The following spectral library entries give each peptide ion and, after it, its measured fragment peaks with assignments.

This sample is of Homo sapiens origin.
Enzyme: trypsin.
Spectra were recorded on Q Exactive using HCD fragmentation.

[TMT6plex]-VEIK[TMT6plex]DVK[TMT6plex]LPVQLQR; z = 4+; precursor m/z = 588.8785
120.081	12	?
156.123	11	?
158.092	8	y1-NH3
173.150	9	?
175.119	32	y1
186.153	7	?
230.170	61	tag ion
248.180	20	?
257.170	9	?
286.151	5	y2-NH3
301.244	8	a1
325.187	7	internal-PVQ
329.239	10	b1
376.276	19	?
458.280	16	b2
500.663	22	b7^3
504.244	8	?
507.255	6	?
513.334	11	?
522.328	32	b5^2
528.693	5	?
529.027	17	?
538.358	21	b8^3
544.322	7	y4
556.336	7	?
571.367	6	b3
580.377	7	?
594.400	10	?
603.731	17	b10^3
605.893	5	y8^2
617.328	7	?
632.746	5	?
637.088	6	?
646.418	23	b11^3
655.429	30	y9^2
660.403	11	?
672.935	15	?
675.427	7	y13^3
684.113	7	b12^3
708.449	6	?
715.478	12	?
727.126	6	?
727.458	17	?
729.475	14	?
731.370	8	?
732.798	13	?
733.130	100	?
740.441	37	y6
773.499	5	?
827.537	6	?
845.413	11	?
853.525	9	y7
870.557	7	?
888.533	18	?
891.564	5	y11^2
935.075	5	?
984.611	6	?
992.484	5	?
1012.640	5	y13^2
1013.124	13	?
1021.132	5	?
1021.634	42	?
1154.737	15	?
1887.151	5	?
ID confidence: very strong, 99%